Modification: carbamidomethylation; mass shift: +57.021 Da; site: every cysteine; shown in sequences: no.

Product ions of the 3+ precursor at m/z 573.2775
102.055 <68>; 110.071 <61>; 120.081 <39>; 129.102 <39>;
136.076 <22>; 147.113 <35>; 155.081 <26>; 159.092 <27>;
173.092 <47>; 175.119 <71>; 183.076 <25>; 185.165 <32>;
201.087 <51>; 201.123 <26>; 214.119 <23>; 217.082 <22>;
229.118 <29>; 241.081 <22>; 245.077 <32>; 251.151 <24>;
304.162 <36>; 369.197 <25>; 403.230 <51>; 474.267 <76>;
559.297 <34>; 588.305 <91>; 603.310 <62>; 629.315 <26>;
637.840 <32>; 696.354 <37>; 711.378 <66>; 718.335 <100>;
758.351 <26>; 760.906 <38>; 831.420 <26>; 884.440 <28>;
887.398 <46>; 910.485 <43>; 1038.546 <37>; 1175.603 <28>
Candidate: KEELEEELDEAVER (firm)
Mods: none | Calculated monoisotopic mass: 1716.8054 Da | Matched intensity: 36% | Cleavages seen: 9 of 13 | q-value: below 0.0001 | From protein: Neuroendocrine convertase 2 (PCSK2, P16519) | Location: 616-629 | Species: Homo sapiens | Neutral mass: 1716.811 Da | Order taken from the database: K1-E5
Matched peaks: imm E at 102.055; y1 at 175.119; y2 at 304.162; y3 at 403.230; y4 at 474.267; y5 at 603.310; b5 at 629.315; y6 at 718.335; b6 at 758.351; y7 at 831.420; b7 at 887.398

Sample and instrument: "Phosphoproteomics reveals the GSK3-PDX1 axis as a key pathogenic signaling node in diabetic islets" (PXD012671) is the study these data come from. Organisms in this study: Homo sapiens and Mus musculus. Conditions of this sample: material: pancreatic islets. Proteins were proteolysed with trypsin. The mass spectrometer used was Q Exactive, with HCD as the fragmentation method.